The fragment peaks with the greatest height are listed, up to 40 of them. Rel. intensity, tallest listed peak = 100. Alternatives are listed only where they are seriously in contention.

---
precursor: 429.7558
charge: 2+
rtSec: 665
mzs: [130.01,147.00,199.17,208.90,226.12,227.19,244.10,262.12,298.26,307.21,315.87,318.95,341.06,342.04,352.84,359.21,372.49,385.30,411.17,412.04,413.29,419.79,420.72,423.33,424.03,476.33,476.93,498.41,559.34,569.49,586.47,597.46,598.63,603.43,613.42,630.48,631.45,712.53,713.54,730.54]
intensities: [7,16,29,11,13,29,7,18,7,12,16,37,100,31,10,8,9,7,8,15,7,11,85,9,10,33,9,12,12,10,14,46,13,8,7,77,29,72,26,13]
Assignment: VRELVDK [0.80]; alternatively KIVQAGDK [0.15]
Neutral mass: 857.497 Da
Assignments for the leading candidate: 147.00 (y1), 262.12 (y2), 603.43 (y5), 385.30 (b3), 498.41 (b4), 597.46 (b5), 712.53 (b6), 130.01 (y1-NH3), 244.10 (y2-H2O), 586.47 (y5-NH3), 420.72 (p-H2O^2), 598.63 (b5 iso1), 713.54 (b6 iso1)

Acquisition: Taxon: Homo sapiens. The study looks for proteins, especially RNA degradation factors, that bind to the human Pumilio proteins PUM1 and PUM2. FLAG-tagged Pumilio proteins were immunoprecipitated from human cells and the co-purifying proteins were identified by mass spectrometry. The sample: extract: FLAG immunoprecipitate. Digestion: trypsin. Which instrument? LTQ Orbitrap XL. The fragment scans are low resolution (about ±0.5 m/z).